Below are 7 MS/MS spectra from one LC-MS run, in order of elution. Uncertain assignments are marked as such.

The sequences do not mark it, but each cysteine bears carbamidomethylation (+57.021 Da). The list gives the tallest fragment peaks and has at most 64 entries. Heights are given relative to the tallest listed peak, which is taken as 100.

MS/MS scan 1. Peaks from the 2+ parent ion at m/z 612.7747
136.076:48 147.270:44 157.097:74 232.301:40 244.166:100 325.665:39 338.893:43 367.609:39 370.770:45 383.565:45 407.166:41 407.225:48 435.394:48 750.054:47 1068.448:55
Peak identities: 244.166 = y(2), 407.225 = y(3), 1068.448 = y(9), 157.097 = b(2), 136.076 = immonium Y
Peptide: VGSSDNEEYPK (0.90)

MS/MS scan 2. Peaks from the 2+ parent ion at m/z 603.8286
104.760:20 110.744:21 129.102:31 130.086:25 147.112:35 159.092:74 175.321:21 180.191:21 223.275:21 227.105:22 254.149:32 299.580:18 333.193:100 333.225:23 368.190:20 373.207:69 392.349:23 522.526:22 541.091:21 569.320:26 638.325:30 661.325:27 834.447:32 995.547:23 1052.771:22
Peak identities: 147.112 = y(1), 373.207 = y(3), 569.320 = y(5), 638.325 = b(7), 368.190 = b(8) 2+, 834.447 = b(9), 129.102 = y(1)-H2O, 130.086 = y(1)-NH3, 254.149 = b(3)-H2O
Peptide: SALGTHAPVPEK (0.90)

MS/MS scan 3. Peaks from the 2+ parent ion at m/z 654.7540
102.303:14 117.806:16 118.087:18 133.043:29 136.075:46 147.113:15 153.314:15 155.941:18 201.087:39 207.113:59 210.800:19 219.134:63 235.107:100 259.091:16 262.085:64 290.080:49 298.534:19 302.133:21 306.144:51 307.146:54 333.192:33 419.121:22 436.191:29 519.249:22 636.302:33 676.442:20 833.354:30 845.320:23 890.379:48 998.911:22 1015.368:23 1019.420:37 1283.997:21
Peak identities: 147.113 = y(1), 333.192 = y(2), 519.249 = y(4), 833.354 = y(7), 890.379 = y(8), 1019.420 = y(9), 290.080 = b(2), 419.121 = b(3), 133.043 = a(1), 262.085 = a(2)
Peptide: CEEGPGCGEWK (0.99)

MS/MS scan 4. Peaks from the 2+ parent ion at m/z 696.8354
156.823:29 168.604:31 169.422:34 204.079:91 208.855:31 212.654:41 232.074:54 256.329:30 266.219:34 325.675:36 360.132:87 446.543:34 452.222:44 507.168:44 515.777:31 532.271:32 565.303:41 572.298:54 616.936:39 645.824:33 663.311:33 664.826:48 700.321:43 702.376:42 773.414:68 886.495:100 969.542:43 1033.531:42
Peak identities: 702.376 = y(6), 773.414 = y(7), 886.495 = y(8), 1033.531 = y(9), 232.074 = b(2), 360.132 = b(3), 507.168 = b(4), 572.298 = y(10)-H2O 2+, 204.079 = a(2)
Peptide: CAQM[+15.9949]LADDVVVR (0.90)

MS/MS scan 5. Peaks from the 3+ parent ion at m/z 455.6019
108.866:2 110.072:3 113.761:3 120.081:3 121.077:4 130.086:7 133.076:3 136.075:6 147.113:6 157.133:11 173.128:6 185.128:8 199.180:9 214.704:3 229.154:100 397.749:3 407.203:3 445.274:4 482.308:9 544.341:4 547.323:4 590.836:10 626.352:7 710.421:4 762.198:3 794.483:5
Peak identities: 147.113 = y(1), 445.274 = y(5), 544.341 = y(6), 794.483 = y(8), 397.749 = y(8) 2+, 547.323 = y(11) 2+, 590.836 = y(12) 2+, 626.352 = y(13) 2+, 185.128 = b(2), 130.086 = y(1)-NH3, 157.133 = a(2), 110.072 = immonium H
Peptide: IASGLEHLVGAGLK (0.99)

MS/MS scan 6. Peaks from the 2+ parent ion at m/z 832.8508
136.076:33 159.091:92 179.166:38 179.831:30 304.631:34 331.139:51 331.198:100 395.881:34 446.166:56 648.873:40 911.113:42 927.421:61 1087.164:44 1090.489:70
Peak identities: 331.198 = y(3), 927.421 = y(9), 1090.489 = y(10), 331.139 = b(3), 446.166 = b(4), 136.076 = immonium Y, 159.091 = immonium W
Peptide: SGWDEYGTSYGMPSK (0.90)

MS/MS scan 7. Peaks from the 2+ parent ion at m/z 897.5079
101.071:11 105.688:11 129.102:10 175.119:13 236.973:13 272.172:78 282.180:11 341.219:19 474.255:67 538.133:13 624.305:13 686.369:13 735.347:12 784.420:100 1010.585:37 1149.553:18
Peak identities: 474.255 = y(4), 784.420 = b(7), 1010.585 = b(9), 129.102 = y(1)-H2O, 282.180 = b(3)-H2O, 341.219 = int(NLI), 101.071 = immonium Q
Peptide: ISVEQNLILPNVPTEK (0.60)

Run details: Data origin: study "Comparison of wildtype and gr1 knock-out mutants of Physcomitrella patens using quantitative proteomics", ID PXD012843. Species: Physcomitrium patens. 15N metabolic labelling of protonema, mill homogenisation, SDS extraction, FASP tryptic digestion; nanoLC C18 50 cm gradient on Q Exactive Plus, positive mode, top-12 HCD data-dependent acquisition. Sample conditions: material: protonema; treatment: high light; time: 1 h; mixed genotypes: wild type background (plastid roGFP2 sensor line) and gr1 knockout. Proteins were proteolysed with trypsin. Tandem mass spectra were obtained by HCD.